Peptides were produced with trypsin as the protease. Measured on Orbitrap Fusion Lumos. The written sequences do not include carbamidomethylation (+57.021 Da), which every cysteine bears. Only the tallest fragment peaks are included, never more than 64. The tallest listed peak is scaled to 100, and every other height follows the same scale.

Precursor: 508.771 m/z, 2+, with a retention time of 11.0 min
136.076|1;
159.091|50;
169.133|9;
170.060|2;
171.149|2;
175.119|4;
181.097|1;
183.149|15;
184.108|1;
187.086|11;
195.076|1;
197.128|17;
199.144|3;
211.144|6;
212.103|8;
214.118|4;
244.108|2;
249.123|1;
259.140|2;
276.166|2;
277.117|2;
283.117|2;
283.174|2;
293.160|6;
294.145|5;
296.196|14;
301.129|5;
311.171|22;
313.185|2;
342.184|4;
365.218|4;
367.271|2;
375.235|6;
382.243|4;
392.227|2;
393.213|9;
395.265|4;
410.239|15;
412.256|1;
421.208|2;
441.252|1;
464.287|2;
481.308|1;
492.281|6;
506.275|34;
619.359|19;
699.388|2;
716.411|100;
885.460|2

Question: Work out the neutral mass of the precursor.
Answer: Applying (m/z − 1.00728) × 2 yields 1015.527 Da.

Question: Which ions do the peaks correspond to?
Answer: 159.091 -> immonium W, 175.119 -> y1, 183.149 -> PI-CO internal, 211.144 -> PI internal, 244.108 -> GW internal, 259.140 -> y2-NH3, 276.166 -> y2, 283.117 -> b3-H2O, 301.129 -> b3, 342.184 -> PIM internal, 375.235 -> y3, 441.252 -> PIMV internal, 506.275 -> y4, 619.359 -> y5, 699.388 -> y6-NH3, 716.411 -> y6, 885.460 -> y7-NH3

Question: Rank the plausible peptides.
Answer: GGWPIMVTR
How sure: 99%

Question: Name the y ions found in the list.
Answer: y1, y2, y3, y4, y5 and y6.

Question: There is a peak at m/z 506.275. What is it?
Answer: The peak at m/z 506.275 belongs to y4, i.e. the last 4 residues (MVTR), charge 1+.